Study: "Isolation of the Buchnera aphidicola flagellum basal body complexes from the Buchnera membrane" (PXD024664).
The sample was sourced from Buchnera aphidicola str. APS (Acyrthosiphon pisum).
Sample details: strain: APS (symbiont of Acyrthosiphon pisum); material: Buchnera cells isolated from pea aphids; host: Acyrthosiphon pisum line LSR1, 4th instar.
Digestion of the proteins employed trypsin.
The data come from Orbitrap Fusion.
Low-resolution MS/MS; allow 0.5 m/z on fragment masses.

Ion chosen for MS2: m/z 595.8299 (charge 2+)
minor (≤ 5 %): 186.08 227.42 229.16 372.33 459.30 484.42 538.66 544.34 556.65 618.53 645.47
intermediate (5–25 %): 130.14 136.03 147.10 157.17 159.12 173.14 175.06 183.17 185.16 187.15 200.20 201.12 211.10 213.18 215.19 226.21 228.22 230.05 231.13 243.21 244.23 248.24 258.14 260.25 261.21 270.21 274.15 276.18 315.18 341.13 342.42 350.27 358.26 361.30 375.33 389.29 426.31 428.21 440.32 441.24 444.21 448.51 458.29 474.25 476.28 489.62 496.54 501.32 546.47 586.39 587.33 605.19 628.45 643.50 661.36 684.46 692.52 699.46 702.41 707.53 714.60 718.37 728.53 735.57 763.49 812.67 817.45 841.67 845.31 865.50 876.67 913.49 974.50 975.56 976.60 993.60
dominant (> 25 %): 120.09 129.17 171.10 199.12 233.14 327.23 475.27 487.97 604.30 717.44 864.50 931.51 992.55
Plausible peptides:
1) VVQFLENSVR, probability 99%
Modified residues: none; Formula: C53H87N15O16; Precursor mass error: -0.2 ppm; Matched intensity: 45%; Bond coverage: 8 of 9; Measured neutral mass: 1189.645 Da; Order not shown by the fragments: none
Fragment ions: 120.09: imm(F); 157.17: y(1)-H2O; 171.10: a(2); 175.06: y(1); 199.12: b(2); 274.15: y(2); 327.23: b(3); 361.30: y(3); 458.29: y(4)-NH3; 474.25: b(4); 475.27: y(4); 476.28: y(4) iso1; 604.30: y(5); 605.19: y(5) iso1; 699.46: b(6)-NH3 or y(6)-H2O; 717.44: y(6); 718.37: y(6) iso1; 864.50: y(7); 865.50: y(7) iso1; 974.50: y(8)-H2O; 992.55: y(8); 993.60: y(8) iso1